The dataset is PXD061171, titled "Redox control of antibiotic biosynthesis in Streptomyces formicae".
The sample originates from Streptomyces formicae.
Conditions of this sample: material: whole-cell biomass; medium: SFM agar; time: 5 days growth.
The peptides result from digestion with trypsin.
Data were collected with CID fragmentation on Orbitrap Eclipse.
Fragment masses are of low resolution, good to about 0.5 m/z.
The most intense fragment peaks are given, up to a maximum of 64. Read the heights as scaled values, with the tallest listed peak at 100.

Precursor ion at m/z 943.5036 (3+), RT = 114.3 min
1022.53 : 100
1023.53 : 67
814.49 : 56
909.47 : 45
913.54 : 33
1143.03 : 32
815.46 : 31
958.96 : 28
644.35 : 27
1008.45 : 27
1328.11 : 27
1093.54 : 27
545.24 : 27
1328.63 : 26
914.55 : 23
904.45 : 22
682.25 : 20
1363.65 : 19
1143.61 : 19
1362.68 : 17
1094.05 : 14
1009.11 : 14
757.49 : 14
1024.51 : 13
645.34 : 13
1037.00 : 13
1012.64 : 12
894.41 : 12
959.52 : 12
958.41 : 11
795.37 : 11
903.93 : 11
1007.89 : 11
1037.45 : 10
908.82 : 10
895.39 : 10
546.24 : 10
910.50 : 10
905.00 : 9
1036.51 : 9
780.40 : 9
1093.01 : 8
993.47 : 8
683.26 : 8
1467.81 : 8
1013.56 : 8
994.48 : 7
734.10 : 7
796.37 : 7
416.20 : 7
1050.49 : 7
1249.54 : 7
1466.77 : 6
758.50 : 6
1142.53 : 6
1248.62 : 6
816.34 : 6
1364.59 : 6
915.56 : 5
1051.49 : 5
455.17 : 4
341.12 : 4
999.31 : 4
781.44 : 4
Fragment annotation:
b6: 1022.53
b6 iso1: 1023.53
y7: 814.49
b5: 909.47
y8: 913.54
b18^2: 1143.03
y7 iso1: 815.46
b14^2: 958.96
y5: 644.35
b15^2: 1008.45
b21^2: 1328.11
b17^2: 1093.54
y4: 545.24
y8 iso1: 914.55
y16^2: 904.45
b9: 1362.68
y6: 757.49
y5 iso1: 645.34
b16^2: 1037.00
y9: 1012.64
b11^2: 795.37
b13^2: 908.82
y4 iso1: 546.24
b5 iso1: 910.50
b4: 780.40
y9 iso1: 1013.56
y13^2: 734.10
y3: 416.20
y13: 1466.77
y6 iso1: 758.50
b8: 1248.62
b4 iso1: 781.44
Possible sequences:
* [TMTpro]-NDFVELPENPEDLVVGLVEQLR (confidence 0.99)
PTMs: a TMTpro tag on the N-terminus; Molecular formula: C120[13C]7H203N29[15N]2O41; Bonds covered: 14 of 21; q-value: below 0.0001; Protein's organism: Streptomyces formicae; Stretches of unproven order: N1-V4, P7-E8, P10-E11, D12-L13, Q20-L21